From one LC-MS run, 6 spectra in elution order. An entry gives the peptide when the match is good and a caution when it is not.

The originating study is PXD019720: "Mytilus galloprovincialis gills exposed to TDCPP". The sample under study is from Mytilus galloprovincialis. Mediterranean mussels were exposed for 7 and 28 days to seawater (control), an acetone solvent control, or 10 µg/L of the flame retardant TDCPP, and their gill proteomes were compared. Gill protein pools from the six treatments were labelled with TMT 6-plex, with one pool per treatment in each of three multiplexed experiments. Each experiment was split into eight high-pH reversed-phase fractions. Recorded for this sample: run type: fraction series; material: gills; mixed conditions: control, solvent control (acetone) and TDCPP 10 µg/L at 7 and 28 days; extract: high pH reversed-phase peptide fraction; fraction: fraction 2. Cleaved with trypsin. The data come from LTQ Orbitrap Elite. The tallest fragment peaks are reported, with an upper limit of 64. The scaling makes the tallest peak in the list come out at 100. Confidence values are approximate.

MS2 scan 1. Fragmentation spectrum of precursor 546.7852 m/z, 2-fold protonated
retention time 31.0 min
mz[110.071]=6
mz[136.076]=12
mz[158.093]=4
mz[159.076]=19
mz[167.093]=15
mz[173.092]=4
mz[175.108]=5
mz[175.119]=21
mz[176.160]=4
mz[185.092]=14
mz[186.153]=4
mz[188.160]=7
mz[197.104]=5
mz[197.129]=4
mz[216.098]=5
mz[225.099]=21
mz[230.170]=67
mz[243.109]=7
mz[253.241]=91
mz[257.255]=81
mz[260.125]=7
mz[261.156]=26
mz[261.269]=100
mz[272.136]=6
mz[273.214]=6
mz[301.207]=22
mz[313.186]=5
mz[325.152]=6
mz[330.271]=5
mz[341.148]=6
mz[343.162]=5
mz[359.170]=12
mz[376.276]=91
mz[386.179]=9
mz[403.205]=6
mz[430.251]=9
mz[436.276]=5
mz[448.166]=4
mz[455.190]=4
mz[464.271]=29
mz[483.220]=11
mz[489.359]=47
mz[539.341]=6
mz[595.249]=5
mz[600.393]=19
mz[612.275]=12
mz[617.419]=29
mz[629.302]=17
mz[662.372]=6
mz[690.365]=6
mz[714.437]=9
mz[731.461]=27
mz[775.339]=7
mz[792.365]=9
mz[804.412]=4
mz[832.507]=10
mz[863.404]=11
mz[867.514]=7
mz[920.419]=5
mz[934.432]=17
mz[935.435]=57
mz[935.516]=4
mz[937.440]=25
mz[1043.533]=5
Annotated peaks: 175.119 -> y1 +R, 403.205 -> y3 +NN, 629.302 -> y5 +PE, 792.365 -> y6 +Y, 301.207 -> b1 +[+229.1629]-A, 464.271 -> b2 +Y, 690.365 -> b4 +PE, 804.412 -> b5 +N, 158.093 -> y1-NH3, 272.136 -> y2-NH3, 386.179 -> y3-NH3, 612.275 -> y5-NH3, 775.339 -> y6-NH3, 273.214 -> a1, 436.276 -> a2, 662.372 -> a4, 136.076 -> imm(Y), 230.170 -> whole tag
Call: [+229.1629]-AYPENNR
Estimated confidence: fair, 70%

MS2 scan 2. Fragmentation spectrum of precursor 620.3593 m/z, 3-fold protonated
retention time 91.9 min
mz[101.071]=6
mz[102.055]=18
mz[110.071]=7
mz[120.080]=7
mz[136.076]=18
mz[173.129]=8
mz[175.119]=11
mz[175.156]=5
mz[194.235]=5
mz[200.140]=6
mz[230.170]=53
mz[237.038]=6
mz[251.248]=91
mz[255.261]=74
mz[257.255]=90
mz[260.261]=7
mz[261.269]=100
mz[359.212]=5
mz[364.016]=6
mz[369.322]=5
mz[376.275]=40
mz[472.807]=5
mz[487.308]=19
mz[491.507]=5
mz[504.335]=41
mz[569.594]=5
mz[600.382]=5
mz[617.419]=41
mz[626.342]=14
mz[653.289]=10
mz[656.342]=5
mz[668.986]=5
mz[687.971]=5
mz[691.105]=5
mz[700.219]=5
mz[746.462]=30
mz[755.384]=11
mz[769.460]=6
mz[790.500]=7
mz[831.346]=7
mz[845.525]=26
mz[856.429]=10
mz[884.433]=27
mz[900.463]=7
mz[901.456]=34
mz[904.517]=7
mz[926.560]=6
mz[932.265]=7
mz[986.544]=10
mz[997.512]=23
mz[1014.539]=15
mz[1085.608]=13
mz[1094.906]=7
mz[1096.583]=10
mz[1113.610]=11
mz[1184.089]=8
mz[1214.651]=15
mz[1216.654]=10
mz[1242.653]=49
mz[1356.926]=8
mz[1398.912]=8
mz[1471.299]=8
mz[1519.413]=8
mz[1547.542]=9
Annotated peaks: 376.275 -> y1 +K[+229.1629], 504.335 -> y2 +Q, 617.419 -> y3 +L, 746.462 -> y4 +E, 845.525 -> y5 +V, 901.456 -> b5, 1014.539 -> b6 +I, 1113.610 -> b7 +V, 1242.653 -> b8 +E, 487.308 -> y2-NH3, 626.342 -> b3-NH3, 755.384 -> b4-NH3, 884.433 -> b5-NH3, 997.512 -> b6-NH3, 1096.583 -> b7-NH3, 986.544 -> a6, 1085.608 -> a7, 1214.651 -> a8, 101.071 -> imm(Q), 102.055 -> imm(E), 230.170 -> whole tag
Call: [+229.1629]-QREEEIVELQK[+229.1629]
Estimated confidence: good, 95%
Modifications: a TMT 6/10/11-plex tag on the N-terminus and a TMT 6/10/11-plex tag on K11
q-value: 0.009
Order not shown by the fragments: Q1-E5

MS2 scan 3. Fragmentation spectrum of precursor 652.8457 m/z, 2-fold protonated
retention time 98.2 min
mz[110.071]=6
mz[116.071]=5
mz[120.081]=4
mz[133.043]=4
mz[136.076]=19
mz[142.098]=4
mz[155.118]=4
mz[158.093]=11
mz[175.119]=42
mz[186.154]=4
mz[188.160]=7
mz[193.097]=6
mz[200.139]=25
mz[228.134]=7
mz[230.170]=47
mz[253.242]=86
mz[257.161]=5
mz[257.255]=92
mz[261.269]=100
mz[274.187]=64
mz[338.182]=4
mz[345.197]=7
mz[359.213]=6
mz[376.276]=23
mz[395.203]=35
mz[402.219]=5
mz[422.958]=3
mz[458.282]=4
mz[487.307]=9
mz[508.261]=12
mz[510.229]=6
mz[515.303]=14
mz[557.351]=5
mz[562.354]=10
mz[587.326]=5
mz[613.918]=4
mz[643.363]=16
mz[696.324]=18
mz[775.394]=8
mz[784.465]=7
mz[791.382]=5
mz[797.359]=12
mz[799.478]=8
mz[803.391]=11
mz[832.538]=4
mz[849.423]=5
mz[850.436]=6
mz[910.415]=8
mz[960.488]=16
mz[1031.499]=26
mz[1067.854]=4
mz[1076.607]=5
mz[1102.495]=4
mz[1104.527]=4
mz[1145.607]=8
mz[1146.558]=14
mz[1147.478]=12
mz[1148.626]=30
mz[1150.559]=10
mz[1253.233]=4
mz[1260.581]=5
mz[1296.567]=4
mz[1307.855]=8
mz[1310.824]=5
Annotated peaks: 175.119 -> y1 +R, 274.187 -> y2 +V, 960.488 -> y8, 345.197 -> b1 +[+229.1629]-D, 402.219 -> b2 +G, 515.303 -> b3 +L, 643.363 -> b4 +Q, 803.391 -> b5 +C[+57.0215], 1031.499 -> b7 +ID, 158.093 -> y1-NH3, 257.161 -> y2-NH3, 487.307 -> a3, 775.394 -> a5, 133.043 -> imm(C(cam)), 230.170 -> whole tag
Call: [+229.1629]-DGLQC[+57.0215]IDVR
Estimated confidence: good, 95%
Modifications: a TMT 6/10/11-plex tag on the N-terminus and carbamidomethylation on C5
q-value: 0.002
Order not shown by the fragments: I6-D7

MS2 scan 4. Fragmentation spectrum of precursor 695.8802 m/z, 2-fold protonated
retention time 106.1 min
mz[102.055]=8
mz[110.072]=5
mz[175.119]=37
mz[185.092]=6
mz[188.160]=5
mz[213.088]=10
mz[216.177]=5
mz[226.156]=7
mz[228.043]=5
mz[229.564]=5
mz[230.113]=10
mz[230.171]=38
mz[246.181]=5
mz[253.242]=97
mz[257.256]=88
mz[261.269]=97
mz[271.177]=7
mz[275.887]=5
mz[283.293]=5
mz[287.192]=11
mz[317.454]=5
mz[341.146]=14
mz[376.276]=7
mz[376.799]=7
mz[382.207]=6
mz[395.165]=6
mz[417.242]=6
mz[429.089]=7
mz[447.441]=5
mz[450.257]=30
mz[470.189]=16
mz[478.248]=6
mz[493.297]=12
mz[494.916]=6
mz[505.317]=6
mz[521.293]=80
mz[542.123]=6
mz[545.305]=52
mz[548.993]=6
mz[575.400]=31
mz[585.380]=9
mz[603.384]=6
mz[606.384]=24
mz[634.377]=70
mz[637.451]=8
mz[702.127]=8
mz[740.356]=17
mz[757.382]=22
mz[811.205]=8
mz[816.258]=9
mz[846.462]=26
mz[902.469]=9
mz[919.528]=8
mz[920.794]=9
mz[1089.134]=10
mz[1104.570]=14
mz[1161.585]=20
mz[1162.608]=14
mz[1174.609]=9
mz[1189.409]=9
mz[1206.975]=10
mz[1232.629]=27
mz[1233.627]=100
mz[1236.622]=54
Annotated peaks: 175.119 -> y1 +R, 417.242 -> y3 +EL, 545.305 -> y4 +Q, 757.382 -> y6 +PD, 1104.570 -> y9 +YAI, 287.192 -> b1 +[+229.1629]-G, 450.257 -> b2 +Y, 521.293 -> b3 +A, 634.377 -> b4 +I, 846.462 -> b6 +PD, 271.177 -> y2-NH3, 740.356 -> y6-NH3, 493.297 -> a3, 606.384 -> a4, 341.146 -> internal PDQ, 470.189 -> internal PDQE, 102.055 -> imm(E), 230.171 -> whole tag
Call: [+229.1629]-GYAIPDQELR
Estimated confidence: good, 95%
Modifications: a TMT 6/10/11-plex tag on the N-terminus
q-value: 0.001
Order not shown by the fragments: P5-D6, E8-L9

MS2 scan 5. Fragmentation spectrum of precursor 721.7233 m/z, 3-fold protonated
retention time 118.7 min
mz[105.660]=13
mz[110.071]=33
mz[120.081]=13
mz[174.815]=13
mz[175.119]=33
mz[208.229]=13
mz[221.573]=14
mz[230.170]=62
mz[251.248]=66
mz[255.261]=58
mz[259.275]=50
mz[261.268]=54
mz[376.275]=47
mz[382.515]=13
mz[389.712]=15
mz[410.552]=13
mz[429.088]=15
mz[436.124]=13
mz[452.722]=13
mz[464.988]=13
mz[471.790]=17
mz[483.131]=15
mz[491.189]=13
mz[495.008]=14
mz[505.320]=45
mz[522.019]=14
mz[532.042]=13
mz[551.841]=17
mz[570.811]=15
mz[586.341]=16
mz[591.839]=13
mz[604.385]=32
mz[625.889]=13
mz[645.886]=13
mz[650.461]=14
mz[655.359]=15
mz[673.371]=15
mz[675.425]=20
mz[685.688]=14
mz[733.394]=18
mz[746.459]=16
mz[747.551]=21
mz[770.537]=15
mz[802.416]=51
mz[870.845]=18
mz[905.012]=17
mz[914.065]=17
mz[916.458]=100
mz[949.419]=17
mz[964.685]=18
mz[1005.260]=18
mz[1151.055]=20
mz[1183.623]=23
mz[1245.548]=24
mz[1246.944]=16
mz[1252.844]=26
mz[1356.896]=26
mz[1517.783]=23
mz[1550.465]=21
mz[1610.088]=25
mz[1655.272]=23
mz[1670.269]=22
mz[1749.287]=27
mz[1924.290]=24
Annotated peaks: 376.275 -> y1 +K[+229.1629], 505.320 -> y2 +E, 604.385 -> y3 +V, 675.425 -> y4 +A, 746.459 -> y5 +A, 586.341 -> b3 +[+229.1629]-EQV, 673.371 -> b4 +S, 802.416 -> b5 +E, 916.458 -> b6 +N, 655.359 -> b4-H2O, 230.170 -> whole tag
Call: [+229.1629]-EQVSENITESAAAVEK[+229.1629]
Estimated confidence: firm, 99%
Modifications: a TMT 6/10/11-plex tag on the N-terminus and a TMT 6/10/11-plex tag on K16
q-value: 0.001
Order not shown by the fragments: E1-V3, I7-A11

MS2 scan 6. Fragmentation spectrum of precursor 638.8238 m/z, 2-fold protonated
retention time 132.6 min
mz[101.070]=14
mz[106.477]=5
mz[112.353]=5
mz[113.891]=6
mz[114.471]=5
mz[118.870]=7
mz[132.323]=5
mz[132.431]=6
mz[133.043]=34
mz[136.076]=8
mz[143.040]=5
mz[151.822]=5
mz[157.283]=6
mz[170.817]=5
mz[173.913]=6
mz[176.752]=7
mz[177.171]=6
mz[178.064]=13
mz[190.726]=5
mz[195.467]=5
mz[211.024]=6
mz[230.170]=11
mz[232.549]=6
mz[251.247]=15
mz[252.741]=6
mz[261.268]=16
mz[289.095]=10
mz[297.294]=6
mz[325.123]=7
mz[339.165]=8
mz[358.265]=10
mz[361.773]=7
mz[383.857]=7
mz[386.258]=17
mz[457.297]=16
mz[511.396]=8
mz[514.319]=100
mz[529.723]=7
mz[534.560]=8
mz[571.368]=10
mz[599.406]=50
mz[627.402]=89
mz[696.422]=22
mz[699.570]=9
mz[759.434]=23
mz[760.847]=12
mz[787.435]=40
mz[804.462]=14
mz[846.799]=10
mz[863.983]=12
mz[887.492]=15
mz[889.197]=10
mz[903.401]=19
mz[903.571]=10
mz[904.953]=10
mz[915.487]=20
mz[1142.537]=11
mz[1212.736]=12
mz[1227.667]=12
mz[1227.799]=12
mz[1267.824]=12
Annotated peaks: 386.258 -> b2 +[+229.1629]-GV, 457.297 -> b3 +A, 514.319 -> b4 +G, 627.402 -> b5 +L, 787.435 -> b6 +C[+57.0215], 915.487 -> b7 +Q, 358.265 -> a2, 599.406 -> a5, 759.434 -> a6, 887.492 -> a7, 101.070 -> imm(Q), 133.043 -> imm(C(cam)), 230.170 -> whole tag
Call: [+229.1629]-GVAGLC[+57.0215]QLDD
Estimated confidence: fair, 75%